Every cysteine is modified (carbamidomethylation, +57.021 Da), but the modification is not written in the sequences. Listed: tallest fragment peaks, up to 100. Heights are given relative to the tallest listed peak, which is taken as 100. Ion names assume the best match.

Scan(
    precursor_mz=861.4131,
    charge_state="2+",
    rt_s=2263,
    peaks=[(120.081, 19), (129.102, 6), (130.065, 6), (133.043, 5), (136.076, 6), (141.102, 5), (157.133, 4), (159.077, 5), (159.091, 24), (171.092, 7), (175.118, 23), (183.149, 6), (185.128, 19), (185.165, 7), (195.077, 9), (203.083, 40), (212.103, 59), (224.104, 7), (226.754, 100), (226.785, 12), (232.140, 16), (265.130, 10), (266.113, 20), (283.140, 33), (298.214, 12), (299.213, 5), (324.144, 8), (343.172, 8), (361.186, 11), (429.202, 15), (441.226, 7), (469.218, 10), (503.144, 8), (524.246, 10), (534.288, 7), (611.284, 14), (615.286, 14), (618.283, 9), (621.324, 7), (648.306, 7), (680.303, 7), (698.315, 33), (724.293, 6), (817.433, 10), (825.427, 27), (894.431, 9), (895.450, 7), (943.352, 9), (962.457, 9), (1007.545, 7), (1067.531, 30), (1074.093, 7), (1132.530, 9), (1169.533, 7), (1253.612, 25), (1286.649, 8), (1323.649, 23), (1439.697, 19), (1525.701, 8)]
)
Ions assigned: y(4) at 429.20; y(5) +W at 615.29; y(7) +PI at 825.43; y(10) +GGQ at 1067.53; y(11) +W at 1253.61; y(12) +W at 1439.70; b(2) +NP at 212.10; b(3) +A at 283.14; b(4) +W at 469.22; b(2)-NH3 at 195.08; b(3)-H2O at 265.13; b(3)-NH3 at 266.11; a(4) at 441.23; imm. W at 159.09
Candidates, best first: {"NPAWWGGQPIWHTAT": 0.99}
PTMs: none
Molecular formula: C82H108N22O20
Bonds covered: 7 of 14
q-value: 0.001
Neutral mass: 1720.812 Da
Termini: one end was not made by the enzyme
Order taken from the database: N1-P2, G6-Q8, P9-I10, H12-T15

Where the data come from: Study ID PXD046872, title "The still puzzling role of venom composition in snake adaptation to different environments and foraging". Sample conditions: material: venom (pooled per species); extract: in-solution tryptic digest (FASP); setting: wild-caught, Amazon rainforest. Protease used: trypsin. The mass spectrometer used for acquisition was Orbitrap Exploris 480.